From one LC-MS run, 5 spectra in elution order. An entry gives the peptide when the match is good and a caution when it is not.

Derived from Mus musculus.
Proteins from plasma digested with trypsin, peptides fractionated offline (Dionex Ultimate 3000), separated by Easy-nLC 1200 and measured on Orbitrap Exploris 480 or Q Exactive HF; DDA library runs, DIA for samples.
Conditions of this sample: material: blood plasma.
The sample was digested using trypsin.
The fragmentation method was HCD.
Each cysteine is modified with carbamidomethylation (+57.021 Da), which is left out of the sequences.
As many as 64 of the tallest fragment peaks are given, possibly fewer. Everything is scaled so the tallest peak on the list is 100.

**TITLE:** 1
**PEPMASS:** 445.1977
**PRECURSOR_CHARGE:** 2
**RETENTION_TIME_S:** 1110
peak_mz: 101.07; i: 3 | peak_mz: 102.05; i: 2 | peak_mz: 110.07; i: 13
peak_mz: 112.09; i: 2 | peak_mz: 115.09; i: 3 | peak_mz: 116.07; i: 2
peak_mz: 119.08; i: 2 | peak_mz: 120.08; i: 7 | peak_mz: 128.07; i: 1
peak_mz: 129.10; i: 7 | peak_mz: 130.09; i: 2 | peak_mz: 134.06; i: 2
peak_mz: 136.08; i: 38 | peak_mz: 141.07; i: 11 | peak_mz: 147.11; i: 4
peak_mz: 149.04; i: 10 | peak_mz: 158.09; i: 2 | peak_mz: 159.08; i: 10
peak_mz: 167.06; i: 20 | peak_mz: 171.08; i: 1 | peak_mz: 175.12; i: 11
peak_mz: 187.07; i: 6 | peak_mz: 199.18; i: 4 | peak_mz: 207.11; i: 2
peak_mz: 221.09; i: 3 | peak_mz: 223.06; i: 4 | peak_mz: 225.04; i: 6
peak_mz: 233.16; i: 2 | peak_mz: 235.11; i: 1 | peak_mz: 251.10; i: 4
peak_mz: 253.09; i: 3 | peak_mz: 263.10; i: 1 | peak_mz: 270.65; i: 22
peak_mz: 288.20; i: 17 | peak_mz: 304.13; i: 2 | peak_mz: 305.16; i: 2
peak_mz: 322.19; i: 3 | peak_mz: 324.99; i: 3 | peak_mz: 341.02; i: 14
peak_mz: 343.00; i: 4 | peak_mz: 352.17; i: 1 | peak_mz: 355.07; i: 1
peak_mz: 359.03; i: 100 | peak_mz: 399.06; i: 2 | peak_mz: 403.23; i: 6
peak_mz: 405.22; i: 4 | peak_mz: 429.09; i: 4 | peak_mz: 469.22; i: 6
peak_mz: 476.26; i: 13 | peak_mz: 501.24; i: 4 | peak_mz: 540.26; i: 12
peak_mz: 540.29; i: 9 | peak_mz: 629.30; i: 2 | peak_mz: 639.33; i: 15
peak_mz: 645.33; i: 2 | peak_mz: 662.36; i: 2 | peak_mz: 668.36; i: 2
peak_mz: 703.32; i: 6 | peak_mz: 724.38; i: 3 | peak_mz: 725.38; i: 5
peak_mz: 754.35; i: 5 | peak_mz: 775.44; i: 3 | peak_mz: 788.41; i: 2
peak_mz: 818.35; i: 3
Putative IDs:
#1 ADYAM[Oxidation]FR, probable
Assigned peaks: 175.12 y1, 322.19 y2, 469.22 y3, 540.26 y4, 703.32 y5, 352.17 y5++, 818.35 y6, 187.07 b2, 158.09 y1-NH3, 305.16 y2-NH3, 405.22 y3-CH4SO, 476.26 y4-CH4SO, 639.33 y5-CH4SO, 754.35 y6-CH4SO, 159.08 a2, 112.09 immonium R-NH3, 120.08 immonium F, 136.08 immonium Y

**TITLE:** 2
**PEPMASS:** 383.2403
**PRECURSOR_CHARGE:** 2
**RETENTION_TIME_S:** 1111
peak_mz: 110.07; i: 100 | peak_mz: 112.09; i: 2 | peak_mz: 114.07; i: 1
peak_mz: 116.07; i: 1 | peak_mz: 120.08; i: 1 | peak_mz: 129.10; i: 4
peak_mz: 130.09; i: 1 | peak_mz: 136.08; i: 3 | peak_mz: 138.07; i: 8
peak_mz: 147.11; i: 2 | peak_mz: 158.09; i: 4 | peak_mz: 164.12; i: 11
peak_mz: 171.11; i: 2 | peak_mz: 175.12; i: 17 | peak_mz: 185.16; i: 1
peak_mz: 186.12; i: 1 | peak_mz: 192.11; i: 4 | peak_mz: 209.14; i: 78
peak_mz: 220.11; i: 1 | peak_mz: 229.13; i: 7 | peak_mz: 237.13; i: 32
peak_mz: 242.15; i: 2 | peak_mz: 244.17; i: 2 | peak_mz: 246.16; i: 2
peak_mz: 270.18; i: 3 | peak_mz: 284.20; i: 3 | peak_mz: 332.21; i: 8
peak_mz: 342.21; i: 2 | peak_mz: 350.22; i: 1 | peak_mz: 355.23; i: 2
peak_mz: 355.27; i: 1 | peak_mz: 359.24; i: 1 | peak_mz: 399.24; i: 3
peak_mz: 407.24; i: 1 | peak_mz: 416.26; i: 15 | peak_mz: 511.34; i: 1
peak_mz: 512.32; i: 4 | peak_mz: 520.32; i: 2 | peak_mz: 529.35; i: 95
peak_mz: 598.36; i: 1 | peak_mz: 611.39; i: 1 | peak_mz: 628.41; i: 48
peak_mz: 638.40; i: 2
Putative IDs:
#1 HVLGLAR, confident
Assigned peaks: 175.12 y1, 246.16 y2, 359.24 y3, 416.26 y4, 529.35 y5, 628.41 y6, 237.13 b2, 350.22 b3, 407.24 b4, 520.32 b5, 158.09 y1-NH3, 229.13 y2-NH3, 342.21 y3-NH3, 399.24 y4-NH3, 512.32 y5-NH3, 611.39 y6-NH3, 332.21 b3-H2O, 209.14 a2, 171.11 int LG, 242.15 int GLA, 270.18 int VLG, 284.20 int LGL, 355.23 int LGLA, 110.07 immonium H, 112.09 immonium R-NH3

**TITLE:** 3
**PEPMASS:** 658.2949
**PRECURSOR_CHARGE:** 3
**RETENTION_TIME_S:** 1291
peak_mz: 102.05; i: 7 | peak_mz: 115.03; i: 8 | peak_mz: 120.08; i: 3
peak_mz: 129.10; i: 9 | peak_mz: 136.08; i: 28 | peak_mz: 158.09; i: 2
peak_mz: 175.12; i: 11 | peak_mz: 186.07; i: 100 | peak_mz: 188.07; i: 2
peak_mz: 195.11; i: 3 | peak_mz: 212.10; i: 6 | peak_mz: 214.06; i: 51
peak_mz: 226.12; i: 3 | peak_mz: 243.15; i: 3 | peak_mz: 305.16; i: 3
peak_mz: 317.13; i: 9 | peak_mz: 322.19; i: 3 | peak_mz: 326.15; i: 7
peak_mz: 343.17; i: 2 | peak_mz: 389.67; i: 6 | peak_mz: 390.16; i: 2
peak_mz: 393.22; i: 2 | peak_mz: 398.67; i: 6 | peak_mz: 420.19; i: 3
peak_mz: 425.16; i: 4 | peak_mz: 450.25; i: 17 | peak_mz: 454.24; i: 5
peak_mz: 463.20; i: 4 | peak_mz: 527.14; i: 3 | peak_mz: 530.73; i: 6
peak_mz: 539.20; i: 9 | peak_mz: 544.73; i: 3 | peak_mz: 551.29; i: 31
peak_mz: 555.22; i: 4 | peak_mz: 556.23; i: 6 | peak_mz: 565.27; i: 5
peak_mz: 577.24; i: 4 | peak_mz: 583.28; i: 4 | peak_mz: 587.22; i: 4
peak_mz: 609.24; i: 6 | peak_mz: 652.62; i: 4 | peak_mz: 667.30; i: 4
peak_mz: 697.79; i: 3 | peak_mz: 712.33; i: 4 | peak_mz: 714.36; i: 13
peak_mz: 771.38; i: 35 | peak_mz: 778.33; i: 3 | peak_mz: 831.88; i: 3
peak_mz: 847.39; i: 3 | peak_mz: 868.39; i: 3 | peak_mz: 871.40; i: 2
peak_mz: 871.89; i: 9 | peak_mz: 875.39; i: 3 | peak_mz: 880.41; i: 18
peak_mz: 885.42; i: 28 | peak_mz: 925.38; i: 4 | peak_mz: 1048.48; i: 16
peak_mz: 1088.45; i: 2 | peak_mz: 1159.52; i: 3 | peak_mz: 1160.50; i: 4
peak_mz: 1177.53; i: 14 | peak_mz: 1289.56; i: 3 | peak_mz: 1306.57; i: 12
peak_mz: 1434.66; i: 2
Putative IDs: none found

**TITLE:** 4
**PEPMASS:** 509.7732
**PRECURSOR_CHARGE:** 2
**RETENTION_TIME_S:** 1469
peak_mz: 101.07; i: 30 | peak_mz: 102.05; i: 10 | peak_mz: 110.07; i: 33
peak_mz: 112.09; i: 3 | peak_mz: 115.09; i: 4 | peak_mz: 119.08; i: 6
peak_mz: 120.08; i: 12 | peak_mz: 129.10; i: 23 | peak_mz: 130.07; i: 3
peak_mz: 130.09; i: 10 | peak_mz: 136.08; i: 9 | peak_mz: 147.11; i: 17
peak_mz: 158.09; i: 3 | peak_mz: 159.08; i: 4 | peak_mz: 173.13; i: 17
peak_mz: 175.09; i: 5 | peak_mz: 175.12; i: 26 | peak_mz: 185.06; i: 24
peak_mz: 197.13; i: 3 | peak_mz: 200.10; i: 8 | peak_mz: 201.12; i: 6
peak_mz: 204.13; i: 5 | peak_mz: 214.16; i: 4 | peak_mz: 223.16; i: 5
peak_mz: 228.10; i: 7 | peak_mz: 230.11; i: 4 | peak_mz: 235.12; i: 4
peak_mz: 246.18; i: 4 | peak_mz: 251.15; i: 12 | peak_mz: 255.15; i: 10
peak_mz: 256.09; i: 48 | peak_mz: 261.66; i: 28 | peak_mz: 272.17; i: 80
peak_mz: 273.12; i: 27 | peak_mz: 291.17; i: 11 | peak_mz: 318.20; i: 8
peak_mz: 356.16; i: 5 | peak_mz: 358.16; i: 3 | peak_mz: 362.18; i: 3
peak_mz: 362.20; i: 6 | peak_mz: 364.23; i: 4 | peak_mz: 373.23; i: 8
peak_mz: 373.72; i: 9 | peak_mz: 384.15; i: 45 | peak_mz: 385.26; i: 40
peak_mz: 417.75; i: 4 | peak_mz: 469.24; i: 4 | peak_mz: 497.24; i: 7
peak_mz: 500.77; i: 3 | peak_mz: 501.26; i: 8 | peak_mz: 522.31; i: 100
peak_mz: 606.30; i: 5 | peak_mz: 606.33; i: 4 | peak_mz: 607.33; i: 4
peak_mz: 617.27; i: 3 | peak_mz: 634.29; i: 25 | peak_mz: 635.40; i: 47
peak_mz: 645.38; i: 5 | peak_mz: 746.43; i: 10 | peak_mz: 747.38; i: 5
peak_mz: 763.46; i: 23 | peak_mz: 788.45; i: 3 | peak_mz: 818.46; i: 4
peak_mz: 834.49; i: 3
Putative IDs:
#1 SD[Dehydrated]AQIHIPR, possible
#2 S[Dehydrated]DAQIHIPR, unlikely
Assigned peaks for the leading candidate: 175.12 y1, 272.17 y2, 385.26 y3, 522.31 y4, 261.66 y4++, 635.40 y5, 318.20 y5++, 763.46 y6, 834.49 y7, 417.75 y7++, 185.06 b2, 256.09 b3, 384.15 b4, 497.24 b5, 634.29 b6, 747.38 b7, 158.09 y1-NH3, 255.15 y2-NH3, 746.43 y6-NH3, 373.72 y6-NH3++, 617.27 b6-NH3, 228.10 a3, 356.16 a4, 469.24 a5, 606.30 a6, 500.77 prec-H2O++, 501.26 prec-NH3++, 200.10 int AQ, 223.16 int IH-CO, 251.15 int IH, 364.23 int IHI, 101.07 immonium Q, 110.07 immonium H, 112.09 immonium R-NH3

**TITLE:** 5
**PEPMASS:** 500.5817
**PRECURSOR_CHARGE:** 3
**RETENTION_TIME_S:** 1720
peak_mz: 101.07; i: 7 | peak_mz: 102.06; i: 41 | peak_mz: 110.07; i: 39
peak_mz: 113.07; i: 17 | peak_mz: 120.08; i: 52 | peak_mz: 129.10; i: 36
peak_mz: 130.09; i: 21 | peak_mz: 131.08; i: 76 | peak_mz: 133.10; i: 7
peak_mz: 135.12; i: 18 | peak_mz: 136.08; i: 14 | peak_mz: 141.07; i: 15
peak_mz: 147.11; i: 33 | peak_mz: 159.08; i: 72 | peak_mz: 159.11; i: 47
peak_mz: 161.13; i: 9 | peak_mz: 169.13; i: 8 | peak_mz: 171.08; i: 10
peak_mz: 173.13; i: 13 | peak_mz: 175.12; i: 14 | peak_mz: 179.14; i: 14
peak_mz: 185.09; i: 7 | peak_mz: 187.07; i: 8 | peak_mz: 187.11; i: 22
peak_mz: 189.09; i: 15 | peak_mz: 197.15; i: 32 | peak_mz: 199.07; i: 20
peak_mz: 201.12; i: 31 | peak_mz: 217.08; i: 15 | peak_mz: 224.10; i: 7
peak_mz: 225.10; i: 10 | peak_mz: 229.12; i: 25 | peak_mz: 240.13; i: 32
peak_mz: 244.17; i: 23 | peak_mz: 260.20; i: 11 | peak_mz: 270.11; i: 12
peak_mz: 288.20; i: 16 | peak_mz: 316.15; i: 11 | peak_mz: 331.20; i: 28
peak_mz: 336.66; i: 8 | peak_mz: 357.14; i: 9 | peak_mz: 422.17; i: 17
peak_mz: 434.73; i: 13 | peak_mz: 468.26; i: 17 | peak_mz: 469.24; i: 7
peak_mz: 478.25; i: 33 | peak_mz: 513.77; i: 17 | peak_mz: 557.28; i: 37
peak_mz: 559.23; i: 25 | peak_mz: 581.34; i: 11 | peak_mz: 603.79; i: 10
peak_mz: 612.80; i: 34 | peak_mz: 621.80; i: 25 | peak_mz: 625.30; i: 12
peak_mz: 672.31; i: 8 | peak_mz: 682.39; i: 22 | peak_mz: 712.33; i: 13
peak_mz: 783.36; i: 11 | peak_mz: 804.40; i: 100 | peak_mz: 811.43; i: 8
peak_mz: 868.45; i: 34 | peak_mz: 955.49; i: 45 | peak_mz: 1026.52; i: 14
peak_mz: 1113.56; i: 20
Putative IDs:
#1 ASVESASGETLHSPK, confident
Assigned peaks: 147.11 y1, 244.17 y2, 331.20 y3, 468.26 y4, 581.34 y5, 682.39 y6, 811.43 y7, 868.45 y8, 434.73 y8++, 955.49 y9, 478.25 y9++, 1026.52 y10, 513.77 y10++, 1113.56 y11, 557.28 y11++, 621.80 y12++, 159.08 b2, 129.10 y1-H2O, 130.09 y1-NH3, 469.24 y9-H2O++, 612.80 y12-H2O++, 141.07 b2-H2O, 240.13 b3-H2O, 131.08 a2, 159.11 int SV-CO, 185.09 int SP, 187.07 int GE, 187.11 int SV, 189.09 int ES-CO, 199.07 int ES-H2O, 201.12 int VE-CO, 217.08 int ES, 225.10 int HS, 229.12 int VE, 316.15 int SVE, 102.06 immonium E, 110.07 immonium H